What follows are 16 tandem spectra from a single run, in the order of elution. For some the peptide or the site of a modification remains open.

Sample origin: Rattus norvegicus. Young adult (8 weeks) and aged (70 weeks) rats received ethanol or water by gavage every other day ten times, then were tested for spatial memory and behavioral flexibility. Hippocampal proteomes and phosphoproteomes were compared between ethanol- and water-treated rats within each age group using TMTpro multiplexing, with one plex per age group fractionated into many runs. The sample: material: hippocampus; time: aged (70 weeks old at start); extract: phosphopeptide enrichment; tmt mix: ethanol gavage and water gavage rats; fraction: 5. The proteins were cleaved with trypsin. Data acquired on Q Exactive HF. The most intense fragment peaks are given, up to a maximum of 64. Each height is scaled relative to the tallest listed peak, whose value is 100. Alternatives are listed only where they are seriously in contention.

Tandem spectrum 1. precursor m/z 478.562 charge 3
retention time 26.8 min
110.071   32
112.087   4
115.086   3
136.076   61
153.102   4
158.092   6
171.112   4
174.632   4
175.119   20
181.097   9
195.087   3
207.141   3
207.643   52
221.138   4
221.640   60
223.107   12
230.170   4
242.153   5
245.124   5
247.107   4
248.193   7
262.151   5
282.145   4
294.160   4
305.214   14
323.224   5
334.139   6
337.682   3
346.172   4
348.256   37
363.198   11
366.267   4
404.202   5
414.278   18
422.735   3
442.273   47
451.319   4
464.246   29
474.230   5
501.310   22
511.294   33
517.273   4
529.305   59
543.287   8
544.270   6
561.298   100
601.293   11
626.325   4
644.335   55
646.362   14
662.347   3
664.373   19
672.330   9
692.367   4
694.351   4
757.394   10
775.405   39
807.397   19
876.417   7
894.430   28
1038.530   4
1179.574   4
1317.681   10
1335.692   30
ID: [+304.2071]-HSYT[+79.9663]PTTSR, 99%
Calculated monoisotopic mass: 1432.6672 Da | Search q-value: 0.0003
Peak annotations:
y1	175.119
y2	262.151
y3	363.198
y4	464.246
y5	561.298
b1	442.273
b1^2+	221.640
b2	529.305
b3	692.367
y1-NH3	158.092
y2-NH3	245.124
y3-NH3	346.172
y5-H2O	543.287
y5-NH3	544.270
y6-H3PO4	644.335
y7-H3PO4	807.397
y7-H3PO4^2+	404.202
y8-H3PO4	894.430
b2-H2O	511.294
b3-H2O^2+	337.682
b4-H3PO4	775.405
a1	414.278
a2	501.310
a3	664.373
imm H	110.071
imm R-NH3	112.087
imm Y	136.076
whole tag	305.214

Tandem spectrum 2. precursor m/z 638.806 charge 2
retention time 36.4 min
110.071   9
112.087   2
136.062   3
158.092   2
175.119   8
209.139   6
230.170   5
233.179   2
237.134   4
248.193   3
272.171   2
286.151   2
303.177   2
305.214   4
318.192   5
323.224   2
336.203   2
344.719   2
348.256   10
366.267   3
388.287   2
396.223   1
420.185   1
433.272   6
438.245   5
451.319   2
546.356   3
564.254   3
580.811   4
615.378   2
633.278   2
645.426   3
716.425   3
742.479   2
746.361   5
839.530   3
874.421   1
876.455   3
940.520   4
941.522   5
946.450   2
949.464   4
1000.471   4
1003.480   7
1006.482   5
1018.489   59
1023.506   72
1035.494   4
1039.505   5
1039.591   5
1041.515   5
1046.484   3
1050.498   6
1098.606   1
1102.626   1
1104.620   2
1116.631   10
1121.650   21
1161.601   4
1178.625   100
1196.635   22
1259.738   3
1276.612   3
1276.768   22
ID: [+304.2071]-QLS[+79.9663]TC[+57.0215]QR, 90%
Calculated monoisotopic mass: 1275.5967 Da | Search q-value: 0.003
Peak annotations:
y1	175.119
y2	303.177
y4	564.254
b1	433.272
b2	546.356
y1-NH3	158.092
y2-NH3	286.151
y5-H3PO4	633.278
y6-H3PO4	746.361
b3-H3PO4	615.378
b4-H3PO4	716.425
b5-H3PO4	876.455
imm R-NH3	112.087
whole tag	305.214

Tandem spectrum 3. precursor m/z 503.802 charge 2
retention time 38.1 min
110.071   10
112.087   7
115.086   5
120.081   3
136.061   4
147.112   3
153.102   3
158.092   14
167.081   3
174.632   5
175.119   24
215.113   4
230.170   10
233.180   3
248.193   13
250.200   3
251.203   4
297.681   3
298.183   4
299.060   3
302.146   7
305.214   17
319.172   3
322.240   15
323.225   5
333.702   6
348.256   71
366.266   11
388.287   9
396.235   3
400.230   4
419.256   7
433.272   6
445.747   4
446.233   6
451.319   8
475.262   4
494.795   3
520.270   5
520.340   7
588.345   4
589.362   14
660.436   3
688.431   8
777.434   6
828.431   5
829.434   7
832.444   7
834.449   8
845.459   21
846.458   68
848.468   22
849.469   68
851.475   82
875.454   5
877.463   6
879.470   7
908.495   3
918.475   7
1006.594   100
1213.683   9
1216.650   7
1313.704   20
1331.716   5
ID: [+304.2071]-NLGVSGR, 90%
Calculated monoisotopic mass: 1005.5892 Da | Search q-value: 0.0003
Peak annotations:
y1	175.119
y3	319.172
y5	475.262
y6	588.345
b1	419.256
b3	589.362
b4	688.431
y1-NH3	158.092
y2-NH3	215.113
y3-NH3	302.146
y4-H2O	400.230
a4	660.436
precursor-H2O^2+	494.795
precursor	1006.594
imm R-NH3	112.087
whole tag	305.214

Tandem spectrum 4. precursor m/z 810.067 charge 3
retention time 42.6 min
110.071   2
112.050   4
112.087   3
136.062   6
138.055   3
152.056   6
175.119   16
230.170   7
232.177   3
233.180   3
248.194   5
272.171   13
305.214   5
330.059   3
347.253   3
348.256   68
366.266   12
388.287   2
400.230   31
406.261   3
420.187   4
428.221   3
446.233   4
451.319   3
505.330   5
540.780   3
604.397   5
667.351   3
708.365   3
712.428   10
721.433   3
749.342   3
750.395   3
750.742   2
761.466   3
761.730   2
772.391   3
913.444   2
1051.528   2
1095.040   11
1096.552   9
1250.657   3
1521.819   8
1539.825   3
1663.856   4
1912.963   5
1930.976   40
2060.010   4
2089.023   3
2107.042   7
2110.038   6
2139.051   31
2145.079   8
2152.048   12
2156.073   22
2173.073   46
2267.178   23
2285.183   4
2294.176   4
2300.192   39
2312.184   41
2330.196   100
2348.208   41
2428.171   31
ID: [+304.2071]-TVVSSGSAAGEGEARPST[+79.9663]PQR, 75% or [+304.2071]-TVVSSGSAAGEGEARPS[+79.9663]TPQR, 15%
Too few site-determining ions to place the modification firmly.
Peak annotations for the first candidate:
y1	175.119
y3	400.230
b1	406.261
b2	505.330
b3	604.397
b11	1250.657
b15	1663.856
y6-H3PO4	667.351
y10-H3PO4^2+	540.780
y19-H3PO4^2+	913.444
b18-H3PO4	1930.976
b20-H3PO4	2156.073
precursor	2428.171
imm R-NH3	112.087
whole tag	305.214

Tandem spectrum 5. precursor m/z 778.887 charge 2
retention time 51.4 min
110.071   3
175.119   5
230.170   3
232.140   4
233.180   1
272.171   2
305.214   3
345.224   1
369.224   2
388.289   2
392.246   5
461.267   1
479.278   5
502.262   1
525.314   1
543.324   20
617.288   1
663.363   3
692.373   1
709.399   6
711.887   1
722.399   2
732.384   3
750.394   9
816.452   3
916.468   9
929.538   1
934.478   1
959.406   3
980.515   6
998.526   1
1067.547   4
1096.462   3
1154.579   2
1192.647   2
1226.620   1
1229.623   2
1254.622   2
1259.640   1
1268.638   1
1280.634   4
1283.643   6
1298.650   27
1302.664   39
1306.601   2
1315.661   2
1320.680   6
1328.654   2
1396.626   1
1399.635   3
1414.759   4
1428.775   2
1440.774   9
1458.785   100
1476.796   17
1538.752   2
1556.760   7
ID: [+304.2071]-SSPSSPS[+79.9663]PTLGR, 98%
Calculated monoisotopic mass: 1555.7568 Da | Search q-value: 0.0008
Peak annotations:
y1	175.119
y2	232.140
y3	345.224
y5	543.324
b1	392.246
b2	479.278
b4	663.363
b5	750.394
y5-H2O	525.314
y7-H3PO4	709.399
y10-H3PO4	980.515
y11-H3PO4	1067.547
b2-H2O	461.267
b5-H2O	732.384
b7-H3PO4	916.468
a5	722.399
precursor	1556.760
whole tag	305.214

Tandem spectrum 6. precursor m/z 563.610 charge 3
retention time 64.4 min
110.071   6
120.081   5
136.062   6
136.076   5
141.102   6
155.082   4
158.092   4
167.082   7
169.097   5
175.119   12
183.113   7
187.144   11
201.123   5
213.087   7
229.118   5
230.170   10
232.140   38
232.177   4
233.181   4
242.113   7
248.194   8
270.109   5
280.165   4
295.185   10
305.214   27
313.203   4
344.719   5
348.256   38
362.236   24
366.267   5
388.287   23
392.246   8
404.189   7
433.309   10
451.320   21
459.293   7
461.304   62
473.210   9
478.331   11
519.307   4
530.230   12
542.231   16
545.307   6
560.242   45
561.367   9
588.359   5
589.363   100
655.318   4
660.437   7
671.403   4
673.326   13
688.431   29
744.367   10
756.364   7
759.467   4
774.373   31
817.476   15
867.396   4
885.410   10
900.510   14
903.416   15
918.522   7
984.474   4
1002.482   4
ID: [+304.2071]-GVQVETISS[+79.9663]GDGR, 85% or [+304.2071]-GVQVETIS[+79.9663]SGDGR, 10%
Too few site-determining ions to place the modification firmly.
Calculated monoisotopic mass: 1687.8103 Da | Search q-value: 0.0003
Peak annotations for the first candidate:
y1	175.119
y2	232.140
y4	404.189
b1	362.236
b2	461.304
b3	589.363
b4	688.431
b5	817.476
b6	918.522
y1-NH3	158.092
y5-H3PO4	473.210
y6-H3PO4	560.242
y7-H3PO4	673.326
y8-H3PO4	774.373
y9-H3PO4	903.416
y10-H3PO4	1002.482
b4-NH3	671.403
b6-H2O	900.510
a2	433.309
a3	561.367
a4	660.437
internal IS-H2O	183.113
internal IS	201.123
internal VE	229.118
whole tag	305.214

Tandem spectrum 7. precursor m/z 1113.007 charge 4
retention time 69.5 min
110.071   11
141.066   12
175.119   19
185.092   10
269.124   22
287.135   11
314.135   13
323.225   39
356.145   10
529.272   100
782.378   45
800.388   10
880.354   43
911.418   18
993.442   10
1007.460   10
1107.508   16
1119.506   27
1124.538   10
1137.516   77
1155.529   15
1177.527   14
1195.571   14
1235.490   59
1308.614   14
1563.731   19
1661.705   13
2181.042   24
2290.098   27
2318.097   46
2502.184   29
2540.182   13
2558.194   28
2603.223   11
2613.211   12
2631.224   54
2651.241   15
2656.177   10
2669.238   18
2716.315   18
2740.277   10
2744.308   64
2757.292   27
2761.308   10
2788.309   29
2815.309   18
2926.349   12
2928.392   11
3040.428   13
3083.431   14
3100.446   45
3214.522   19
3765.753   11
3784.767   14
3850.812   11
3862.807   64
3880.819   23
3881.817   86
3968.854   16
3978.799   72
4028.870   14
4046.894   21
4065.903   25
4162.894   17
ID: [+304.2071]-ASQPSPPAHEAGYSTLAQSYTSDHPSELPEEPSS[+79.9663]PQER, 50% or [+304.2071]-ASQPSPPAHEAGYSTLAQSYTSDHPSELPEEPS[+79.9663]SPQER, 10%
Too few site-determining ions to place the modification firmly.
Peak annotations for the first candidate:
y1	175.119
y4	529.272
y7	880.354
y10	1235.490
y14	1661.705
b23	2651.241
b24	2788.309
b28	3214.522
y2-NH3	287.135
y7-H3PO4	782.378
y8-H3PO4	911.418
y10-H3PO4	1137.516
y14-H3PO4	1563.731
b27-H2O	3083.431
internal PSE	314.135
internal PEE	356.145
imm H	110.071

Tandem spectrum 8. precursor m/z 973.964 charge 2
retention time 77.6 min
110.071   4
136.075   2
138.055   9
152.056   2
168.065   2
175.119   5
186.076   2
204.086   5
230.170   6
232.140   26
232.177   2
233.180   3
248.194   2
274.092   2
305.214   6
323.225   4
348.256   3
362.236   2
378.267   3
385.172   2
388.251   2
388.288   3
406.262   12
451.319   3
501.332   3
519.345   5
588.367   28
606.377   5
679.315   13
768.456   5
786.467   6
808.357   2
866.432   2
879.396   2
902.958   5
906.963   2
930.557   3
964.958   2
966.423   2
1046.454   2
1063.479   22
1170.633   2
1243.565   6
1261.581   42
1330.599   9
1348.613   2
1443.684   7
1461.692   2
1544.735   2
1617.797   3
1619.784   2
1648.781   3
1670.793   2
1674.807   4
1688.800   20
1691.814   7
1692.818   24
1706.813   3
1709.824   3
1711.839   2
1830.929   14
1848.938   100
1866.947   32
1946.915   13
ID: [+304.2071]-TLS[+79.9663]PTPSAEGFQDGR, 90% or [+304.2071]-TLSPT[+79.9663]PSAEGFQDGR, 5%
Too few site-determining ions to place the modification firmly.
Calculated monoisotopic mass: 1945.9107 Da
Peak annotations for the first candidate:
y1	175.119
y2	232.140
y6	679.315
y7	808.357
y8	879.396
y9	966.423
y10	1063.479
y12	1261.581
b1	406.262
b2	519.345
y10-NH3	1046.454
y12-H2O	1243.565
y13-H3PO4	1330.599
y14-H3PO4	1443.684
b2-H2O	501.332
b3-H3PO4	588.367
b5-H3PO4	786.467
b5-H2O	866.432
b9-H3PO4	1170.633
b13-H3PO4	1617.797
a1	378.267
precursor-H2O^2+	964.958
precursor	1946.915
internal PSAE	385.172
whole tag	305.214

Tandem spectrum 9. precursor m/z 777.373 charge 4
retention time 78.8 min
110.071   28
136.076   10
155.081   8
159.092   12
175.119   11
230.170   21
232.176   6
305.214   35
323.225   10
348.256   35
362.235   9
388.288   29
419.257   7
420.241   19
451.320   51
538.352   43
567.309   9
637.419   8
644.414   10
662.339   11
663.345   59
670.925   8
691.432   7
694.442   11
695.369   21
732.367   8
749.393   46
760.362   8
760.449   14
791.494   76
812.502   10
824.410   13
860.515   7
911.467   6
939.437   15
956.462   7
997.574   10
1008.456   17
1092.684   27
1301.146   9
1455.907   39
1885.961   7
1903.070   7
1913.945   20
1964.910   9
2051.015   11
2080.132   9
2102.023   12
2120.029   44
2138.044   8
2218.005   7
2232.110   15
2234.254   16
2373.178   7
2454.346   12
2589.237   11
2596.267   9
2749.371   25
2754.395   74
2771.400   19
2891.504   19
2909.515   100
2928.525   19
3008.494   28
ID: [+304.2071]-DFQEDS[+79.9663]WGETK[+304.2071]HS[+79.9663]PGVSK[+304.2071], 80% or [+304.2071]-DFQEDSWGET[+79.9663]K[+304.2071]HS[+79.9663]PGVSK[+304.2071], 15%
Too few site-determining ions to place the modification firmly.
Peak annotations for the first candidate:
y1	451.320
y2	538.352
y3	637.419
y4	694.442
y5	791.494
b1	420.241
b2	567.309
b3	695.369
b4	824.410
b5	939.437
y6-H3PO4	860.515
y7-H3PO4	997.574
y12-H3PO4	1903.070
b6-H3PO4	1008.456
b11-H3PO4	1913.945
b12-H3PO4	2051.015
b13-H3PO4	2218.005
imm H	110.071
imm W	159.092
whole tag	305.214

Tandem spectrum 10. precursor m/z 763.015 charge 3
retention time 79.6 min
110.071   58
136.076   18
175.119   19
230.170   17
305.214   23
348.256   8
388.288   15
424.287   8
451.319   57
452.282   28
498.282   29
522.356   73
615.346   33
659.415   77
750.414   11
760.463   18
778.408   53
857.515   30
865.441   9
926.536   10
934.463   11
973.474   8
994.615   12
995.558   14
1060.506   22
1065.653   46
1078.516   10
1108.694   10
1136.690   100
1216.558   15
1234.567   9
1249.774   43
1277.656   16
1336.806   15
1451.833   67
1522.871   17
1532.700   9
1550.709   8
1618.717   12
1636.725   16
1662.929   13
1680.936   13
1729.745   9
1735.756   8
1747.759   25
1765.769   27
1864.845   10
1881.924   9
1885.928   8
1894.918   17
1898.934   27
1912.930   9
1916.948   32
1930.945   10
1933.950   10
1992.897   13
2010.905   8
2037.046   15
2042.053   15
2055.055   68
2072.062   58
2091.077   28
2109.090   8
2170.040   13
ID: [+304.2071]-FYYSS[+79.9663]GSSS[+79.9663]PTHAK[+304.2071], 35% or [+304.2071]-FYYSSGS[+79.9663]SS[+79.9663]PTHAK[+304.2071], 30% or [+304.2071]-FYYSSGSS[+79.9663]S[+79.9663]PTHAK[+304.2071], 25%
Too few site-determining ions to place the modification firmly.
Peak annotations for the first candidate:
y1	451.319
y2	522.356
y3	659.415
y4	760.463
y5	857.515
b1	452.282
b2	615.346
b3	778.408
b4	865.441
y6-H3PO4	926.536
b5-H3PO4	934.463
b7-H3PO4	1078.516
a1	424.287
a3	750.414
imm H	110.071
imm Y	136.076
whole tag	305.214

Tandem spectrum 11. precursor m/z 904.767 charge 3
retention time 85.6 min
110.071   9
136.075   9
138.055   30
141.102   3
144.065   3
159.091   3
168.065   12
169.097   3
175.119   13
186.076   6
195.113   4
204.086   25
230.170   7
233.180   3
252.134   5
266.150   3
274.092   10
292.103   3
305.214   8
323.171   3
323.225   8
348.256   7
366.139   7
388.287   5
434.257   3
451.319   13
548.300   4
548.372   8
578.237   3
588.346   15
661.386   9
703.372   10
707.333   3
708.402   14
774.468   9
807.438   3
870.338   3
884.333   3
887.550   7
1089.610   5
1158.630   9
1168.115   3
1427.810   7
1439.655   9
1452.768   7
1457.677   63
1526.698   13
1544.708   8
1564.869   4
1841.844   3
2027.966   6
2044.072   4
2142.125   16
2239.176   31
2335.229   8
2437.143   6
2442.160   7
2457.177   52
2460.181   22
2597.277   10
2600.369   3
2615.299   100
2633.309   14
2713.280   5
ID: [+304.2071]-ENLLLSDS[+79.9663]PPC[+57.0215]RENDAIQTR, 70% or [+304.2071]-ENLLLS[+79.9663]DSPPC[+57.0215]RENDAIQTR, 20%
Too few site-determining ions to place the modification firmly.
Peak annotations for the first candidate:
y1	175.119
y5	588.346
y6	703.372
b1	434.257
b2	548.300
b3	661.386
b4	774.468
b5	887.550
b7	1089.610
b18	2437.143
b8-H3PO4	1158.630
whole tag	305.214

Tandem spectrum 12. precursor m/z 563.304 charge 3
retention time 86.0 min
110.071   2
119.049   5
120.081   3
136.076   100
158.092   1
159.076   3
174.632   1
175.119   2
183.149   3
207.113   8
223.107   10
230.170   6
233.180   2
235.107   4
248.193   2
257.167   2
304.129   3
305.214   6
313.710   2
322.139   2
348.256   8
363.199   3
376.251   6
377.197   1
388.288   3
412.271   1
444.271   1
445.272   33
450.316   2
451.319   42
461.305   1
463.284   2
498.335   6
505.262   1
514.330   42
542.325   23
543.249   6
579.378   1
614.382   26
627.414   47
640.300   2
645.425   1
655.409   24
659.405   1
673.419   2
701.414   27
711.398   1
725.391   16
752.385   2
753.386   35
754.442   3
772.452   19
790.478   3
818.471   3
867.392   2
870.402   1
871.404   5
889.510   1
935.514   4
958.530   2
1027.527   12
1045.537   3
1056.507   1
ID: [+304.2071]-AS[+79.9663]PLYASYK[+304.2071], 99%
Calculated monoisotopic mass: 1686.8879 Da | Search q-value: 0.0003
Peak annotations:
y1	451.319
y2	614.382
y3	701.414
y4	772.452
y5	935.514
b1	376.251
b2	543.249
b3	640.300
b4	753.386
y4-H2O	754.442
b2-H3PO4	445.272
b3-H3PO4	542.325
b4-H3PO4	655.409
b5-H3PO4	818.471
b6-H3PO4	889.510
b7-H2O	1056.507
a1	348.256
a4	725.391
internal AS	159.076
internal YA-CO	207.113
internal YA	235.107
internal YAS-H2O	304.129
internal YAS	322.139
imm Y	136.076
whole tag	305.214

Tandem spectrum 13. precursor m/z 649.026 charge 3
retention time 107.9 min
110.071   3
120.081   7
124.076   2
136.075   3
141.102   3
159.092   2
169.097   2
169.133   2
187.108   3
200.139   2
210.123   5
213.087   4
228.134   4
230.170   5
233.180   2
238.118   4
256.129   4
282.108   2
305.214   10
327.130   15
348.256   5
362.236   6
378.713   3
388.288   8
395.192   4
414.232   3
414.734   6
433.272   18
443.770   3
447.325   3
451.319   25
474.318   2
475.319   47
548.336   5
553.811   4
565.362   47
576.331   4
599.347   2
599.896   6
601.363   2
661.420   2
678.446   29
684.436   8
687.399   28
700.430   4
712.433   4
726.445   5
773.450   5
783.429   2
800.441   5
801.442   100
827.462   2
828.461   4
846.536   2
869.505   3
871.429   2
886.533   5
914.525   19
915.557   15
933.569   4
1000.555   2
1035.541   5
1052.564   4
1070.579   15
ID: [+304.2071]-GLPDNISS[+79.9663]VLNK[+304.2071], 60% or [+304.2071]-GLPDNIS[+79.9663]SVLNK[+304.2071], 40%
Too few site-determining ions to place the modification firmly.
Peak annotations for the first candidate:
y1	451.319
y2	565.362
y3	678.446
b1	362.236
b2	475.319
b4	687.399
b5	801.442
b6	914.525
y2-NH3	548.336
y3-NH3	661.420
y5-H3PO4	846.536
y6-H3PO4	933.569
b5-H2O	783.429
b8-H3PO4	1070.579
a2	447.325
a5	773.450
a6	886.533
internal NI-CO	200.139
internal PD	213.087
internal NI	228.134
internal PDN	327.130
whole tag	305.214

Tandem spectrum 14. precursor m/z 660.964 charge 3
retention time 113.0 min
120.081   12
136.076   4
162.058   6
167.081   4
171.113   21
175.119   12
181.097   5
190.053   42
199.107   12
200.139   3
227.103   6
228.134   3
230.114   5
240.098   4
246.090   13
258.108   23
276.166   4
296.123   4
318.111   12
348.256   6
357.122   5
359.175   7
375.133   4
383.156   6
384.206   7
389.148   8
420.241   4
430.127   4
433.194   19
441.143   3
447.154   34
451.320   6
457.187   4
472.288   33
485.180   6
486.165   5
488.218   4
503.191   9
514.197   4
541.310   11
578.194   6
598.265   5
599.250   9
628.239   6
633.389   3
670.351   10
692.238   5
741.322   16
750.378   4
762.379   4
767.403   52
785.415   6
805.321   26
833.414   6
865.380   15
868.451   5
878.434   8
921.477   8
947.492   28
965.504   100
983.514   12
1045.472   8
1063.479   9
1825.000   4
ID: [+42.0106]-M[+15.9949]QEMNLLPTPES[+79.9663]PVTR, 99%
Calculated monoisotopic mass: 1979.8734 Da | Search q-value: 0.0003
Peak annotations:
y1	175.119
y2	276.166
y4	472.288
y7	865.380
y7^2+	433.194
y9	1063.479
b1	190.053
b2	318.111
b3	447.154
b4	578.194
b5	692.238
b6	805.321
y4-NH3^2+	228.134
y5-H3PO4	541.310
y6-H3PO4	670.351
y7-H3PO4	767.403
y7-H3PO4^2+	384.206
y8-H3PO4	868.451
y9-H3PO4	965.504
y9-H2O	1045.472
b3-CH4SO	383.156
b3-NH3	430.127
b4-CH4SO	514.197
b5-CH4SO	628.239
b6-CH4SO	741.322
a1	162.058
internal PT-CO	171.113
internal PT-H2O	181.097
internal PT	199.107
internal PE	227.103
internal QE-CO	230.114
internal QE-H2O	240.098
internal MN	246.090
internal QE	258.108
internal EMN-H2O	357.122
internal MNL	359.175
internal EMN	375.133
internal QEM	389.148
internal EMNL	488.218
internal QEMN	503.191

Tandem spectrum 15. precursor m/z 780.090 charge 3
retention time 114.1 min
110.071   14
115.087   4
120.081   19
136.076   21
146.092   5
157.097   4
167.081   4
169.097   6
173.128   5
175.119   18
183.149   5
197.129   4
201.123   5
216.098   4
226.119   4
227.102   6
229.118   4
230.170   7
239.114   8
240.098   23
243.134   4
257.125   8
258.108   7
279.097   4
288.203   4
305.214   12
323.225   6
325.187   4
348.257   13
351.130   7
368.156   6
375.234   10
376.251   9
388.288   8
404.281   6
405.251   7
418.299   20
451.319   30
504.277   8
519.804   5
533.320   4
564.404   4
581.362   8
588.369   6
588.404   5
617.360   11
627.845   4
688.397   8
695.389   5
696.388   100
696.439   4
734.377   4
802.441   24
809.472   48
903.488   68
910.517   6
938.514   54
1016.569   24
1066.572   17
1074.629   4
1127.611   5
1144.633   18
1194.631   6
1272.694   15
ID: [+304.2071]-LYDIEQQQITNALESIR, 99%
Calculated monoisotopic mass: 2337.2501 Da | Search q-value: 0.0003
Peak annotations:
y1	175.119
y2	288.203
y3	375.234
y4	504.277
y5	617.360
y6	688.397
y7	802.441
y8	903.488
y9	1016.569
y10	1144.633
y11	1272.694
b1	418.299
b2	581.362
b3	696.388
b4	809.472
b5	938.514
b6	1066.572
b7	1194.631
y10-NH3	1127.611
y11-H2O^2+	627.845
a5	910.517
internal SI-CO	173.128
internal SI	201.123
internal TN	216.098
internal DI	229.118
internal EQ-H2O	240.098
internal IE	243.134
internal QQ	257.125
internal EQ	258.108
internal YD	279.097
imm Y	136.076
whole tag	305.214

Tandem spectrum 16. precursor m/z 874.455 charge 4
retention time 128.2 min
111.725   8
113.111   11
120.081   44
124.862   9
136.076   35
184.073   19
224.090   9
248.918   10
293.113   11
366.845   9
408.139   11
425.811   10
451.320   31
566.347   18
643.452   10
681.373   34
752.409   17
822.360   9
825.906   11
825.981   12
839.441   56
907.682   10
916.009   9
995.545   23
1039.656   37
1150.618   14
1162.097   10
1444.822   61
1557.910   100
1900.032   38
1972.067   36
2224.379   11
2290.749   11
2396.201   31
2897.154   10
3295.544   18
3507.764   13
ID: [+304.2071]-VLS[+79.9663]PLRSPPLIGSESAYEDFLSADDK[+304.2071], 65% or [+304.2071]-VLSPLRS[+79.9663]PPLIGSESAYEDFLSADDK[+304.2071], 20%
Too few site-determining ions to place the modification firmly.
Peak annotations for the first candidate:
y1	451.320
y2	566.347
y3	681.373
y4	752.409
y5	839.441
b10	1444.822
b11	1557.910
b14^2+	916.009
b19	2396.201
b7-H3PO4	1039.656
b15-H2O	1900.032
internal YE	293.113
internal YED	408.139
imm F	120.081
imm Y	136.076